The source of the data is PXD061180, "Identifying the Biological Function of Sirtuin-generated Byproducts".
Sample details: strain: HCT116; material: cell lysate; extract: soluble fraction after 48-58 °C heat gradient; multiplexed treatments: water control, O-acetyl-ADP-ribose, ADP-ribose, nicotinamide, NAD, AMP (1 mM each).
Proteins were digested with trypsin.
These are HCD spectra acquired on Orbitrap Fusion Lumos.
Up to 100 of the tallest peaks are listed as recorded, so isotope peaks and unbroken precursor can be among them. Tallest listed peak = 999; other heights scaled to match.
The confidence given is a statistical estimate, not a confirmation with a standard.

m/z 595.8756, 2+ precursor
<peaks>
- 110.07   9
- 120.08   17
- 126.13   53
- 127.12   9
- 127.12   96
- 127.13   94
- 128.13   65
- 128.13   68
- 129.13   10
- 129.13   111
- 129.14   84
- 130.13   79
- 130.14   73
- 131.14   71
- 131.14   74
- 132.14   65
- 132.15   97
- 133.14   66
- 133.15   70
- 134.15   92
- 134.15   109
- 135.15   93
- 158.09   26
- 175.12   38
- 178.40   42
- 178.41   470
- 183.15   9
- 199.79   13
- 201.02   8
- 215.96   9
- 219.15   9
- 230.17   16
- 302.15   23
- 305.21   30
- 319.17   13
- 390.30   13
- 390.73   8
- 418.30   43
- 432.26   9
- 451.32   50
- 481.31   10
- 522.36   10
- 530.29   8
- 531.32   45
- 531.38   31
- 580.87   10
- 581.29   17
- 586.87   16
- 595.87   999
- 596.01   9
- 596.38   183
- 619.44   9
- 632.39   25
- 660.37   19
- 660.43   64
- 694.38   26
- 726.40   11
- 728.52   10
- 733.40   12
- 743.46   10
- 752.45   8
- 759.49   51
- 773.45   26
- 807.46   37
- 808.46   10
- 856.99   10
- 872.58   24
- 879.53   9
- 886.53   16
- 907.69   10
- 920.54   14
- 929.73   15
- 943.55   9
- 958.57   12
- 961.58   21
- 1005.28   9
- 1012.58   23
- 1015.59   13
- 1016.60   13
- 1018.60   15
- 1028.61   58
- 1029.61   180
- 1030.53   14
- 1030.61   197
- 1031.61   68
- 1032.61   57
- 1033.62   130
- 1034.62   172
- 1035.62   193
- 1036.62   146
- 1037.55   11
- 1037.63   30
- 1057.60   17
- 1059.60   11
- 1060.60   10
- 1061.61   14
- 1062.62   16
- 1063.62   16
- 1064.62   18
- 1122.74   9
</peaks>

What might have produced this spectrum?
(+304.21)-LLEVLSGR (prob. 0.99)

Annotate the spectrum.
reporter 126.13
reporter 127.12
reporter 127.12
reporter 127.13
reporter 128.13
reporter 128.13
reporter 129.13
reporter 129.13
reporter 129.14
reporter 130.13
reporter 130.14
reporter 131.14
reporter 131.14
reporter 132.14
reporter 132.15
reporter 133.14
reporter 133.15
reporter 134.15
reporter 134.15
reporter 135.15
y1-NH3 158.09
y1 175.12
y3-NH3 302.15
intact tag 305.21
y3 319.17
a1 390.30
b1 418.30
y4 432.26
y5 531.32
b2 531.38
precursor-H2O 2+ 586.87
precursor 2+ 595.87
precursor 2+ isotope 596.38
y6 660.37
b3 660.43
b4 759.49
y7 773.45
b5 872.58